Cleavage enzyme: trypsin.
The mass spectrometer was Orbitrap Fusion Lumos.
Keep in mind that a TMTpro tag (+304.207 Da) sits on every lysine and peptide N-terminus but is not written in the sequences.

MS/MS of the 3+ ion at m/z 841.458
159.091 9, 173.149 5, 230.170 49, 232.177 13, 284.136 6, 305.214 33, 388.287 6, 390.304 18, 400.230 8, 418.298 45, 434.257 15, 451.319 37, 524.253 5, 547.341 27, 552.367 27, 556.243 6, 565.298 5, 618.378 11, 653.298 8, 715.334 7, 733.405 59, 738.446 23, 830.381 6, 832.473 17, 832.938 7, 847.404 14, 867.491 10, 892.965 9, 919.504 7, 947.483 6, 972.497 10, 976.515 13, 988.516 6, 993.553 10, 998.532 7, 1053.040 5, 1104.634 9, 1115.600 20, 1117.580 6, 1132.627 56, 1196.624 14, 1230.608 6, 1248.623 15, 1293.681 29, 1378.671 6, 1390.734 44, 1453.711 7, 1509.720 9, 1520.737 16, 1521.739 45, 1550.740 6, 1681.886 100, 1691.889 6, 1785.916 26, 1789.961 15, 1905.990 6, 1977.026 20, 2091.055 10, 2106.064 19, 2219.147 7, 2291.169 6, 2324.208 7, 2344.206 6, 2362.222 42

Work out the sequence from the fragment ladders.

The precursor at m/z 841.458, charge 3+, has a neutral mass of 2521.352 Da.

Reading from the C-terminal end, the y series starts at water plus a proton (19.018):
y1 451.319: +432.301 = K(+304.21)
y2 552.367: +101.048 = T
y3 738.446: +186.079 = W
y4 867.491: +129.045 = E
y5 998.532: +131.041 = M
y7 1196.624: +198.092 = a gap consistent with P + T
y8 1293.681: +97.057 = P
y9 1390.734: +97.053 = P
y ion 1789.961: +399.227 = a stretch of undetermined residues
From the final y ion to the full peptide (MH+): 732.40 = a stretch of undetermined residues

b ions, from the N-terminus, starting at a proton (1.007):
b1 418.298: +417.291 = L/I with the terminal +304.21
b2 547.341: +129.043 = E
b3 618.378: +71.037 = A
b4 733.405: +115.027 = D
b5 832.473: +99.068 = V
b6 919.504: +87.031 = S
b8 1132.627: +213.123 = a gap consistent with G + R, or N + V

Together the steps give LEADVS[gap 213.123]PP[gap 198.092]MEWTK, with each open stretch written as its mass. I and L are not distinguished.

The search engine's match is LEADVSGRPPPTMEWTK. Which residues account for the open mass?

213.123: GR, 213.123 by calculation
198.092: PT, 198.100 by calculation
Calculated mass 2521.350 Da; observed 2521.352 Da.

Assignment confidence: 0.99
Ions assigned: {"159.091": "imm W", "305.214": "tag ion", "390.304": "a1", "400.230": "VSGR internal", "418.298": "b1", "451.319": "y1", "524.253": "PPPTM internal", "547.341": "b2", "552.367": "y2", "556.243": "PPTME internal", "618.378": "b3", "653.298": "PPPTME internal", "733.405": "b4", "738.446": "y3", "832.473": "b5", "867.491": "y4", "892.965": "b14++", "919.504": "b6", "988.516": "y15++", "998.532": "y5", "1053.040": "y16++", "1104.634": "a8", "1115.600": "b8-NH3", "1132.627": "b8", "1196.624": "y7", "1293.681": "y8", "1390.734": "y9", "1789.961": "y13"}